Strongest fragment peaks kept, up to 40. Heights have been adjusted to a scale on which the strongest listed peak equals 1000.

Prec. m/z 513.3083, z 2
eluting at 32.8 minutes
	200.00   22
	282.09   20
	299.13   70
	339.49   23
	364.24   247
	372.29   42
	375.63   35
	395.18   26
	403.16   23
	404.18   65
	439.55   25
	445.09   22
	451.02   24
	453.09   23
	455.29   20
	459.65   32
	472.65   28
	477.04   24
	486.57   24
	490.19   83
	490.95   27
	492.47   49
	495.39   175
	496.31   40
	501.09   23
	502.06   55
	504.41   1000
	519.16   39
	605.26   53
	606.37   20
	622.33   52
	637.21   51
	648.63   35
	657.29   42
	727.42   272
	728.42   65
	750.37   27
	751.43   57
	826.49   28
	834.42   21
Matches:
* QAVPLIQTR, good
Modifications: none
Calculated monoisotopic mass: 1024.6029 Da
Matched intensity: 65%
Bond coverage: 4 of 8
Measured neutral mass: 1024.602 Da
Identified fragments: 200.00 [b2]; 282.09 [b3-NH3]; 299.13 [b3]; 364.24 [y6^2]; 404.18 [y3]; 504.41 [parent-H2O^2]; 605.26 [b6-NH3]; 606.37 [b6-NH3 iso1]; 622.33 [b6]; 727.42 [y6]; 728.42 [y6 iso1]; 750.37 [b7]; 826.49 [y7]; 834.42 [b8-NH3]

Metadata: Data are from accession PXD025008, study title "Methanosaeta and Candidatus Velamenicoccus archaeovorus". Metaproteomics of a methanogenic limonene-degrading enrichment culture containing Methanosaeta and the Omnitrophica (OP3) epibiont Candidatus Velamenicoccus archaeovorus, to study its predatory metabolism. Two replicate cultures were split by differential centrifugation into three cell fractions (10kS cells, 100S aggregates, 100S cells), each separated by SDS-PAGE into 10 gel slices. Sample conditions: run type: fraction series; organism: Methanosaeta and Candidatus Velamenicoccus archaeovorus (enrichment culture); material: cells; medium: methanogenic medium with limonene as carbon source; fraction: gel slice 02. Proteins were subjected to digestion with trypsin. Instrument used: LTQ Orbitrap Velos. Fragmentation used: CID. Fragment masses are of low resolution, good to about 0.5 m/z.